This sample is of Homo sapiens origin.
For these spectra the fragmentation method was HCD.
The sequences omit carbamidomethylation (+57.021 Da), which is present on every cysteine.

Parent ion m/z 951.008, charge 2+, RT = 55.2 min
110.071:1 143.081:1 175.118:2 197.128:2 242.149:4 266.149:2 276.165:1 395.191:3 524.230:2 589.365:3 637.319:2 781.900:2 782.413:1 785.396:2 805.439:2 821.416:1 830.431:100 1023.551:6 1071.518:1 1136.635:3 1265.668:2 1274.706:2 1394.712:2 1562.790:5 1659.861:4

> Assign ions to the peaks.
830.43 y15 2+, 1023.55 y9, 1562.79 y14, 1659.86 y15, 242.15 b3, 589.37 y5, 1136.64 y10, 395.19 internal-PPAE, 637.32 internal-PPAEEL, 1265.67 y11, 805.44 y7, 524.23 internal-PPAEE, 1394.71 y12, 266.15 internal-PPA, 175.12 y1, 197.13 internal-VP, 781.90 y14 2+, 276.17 y2, 143.08 b2

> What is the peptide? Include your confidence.
AAVPPAEELAFTDSLITR
Confidence: firm, 99%

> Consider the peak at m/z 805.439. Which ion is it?
The peak at m/z 805.439 is y7: the last 7 residues (TDSLITR), charge 1+.

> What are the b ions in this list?
b2 and b3.

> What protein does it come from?
Geranylgeranyl transferase type-2 subunit alpha (RABGGTA, Q92696), residues 156 to 173.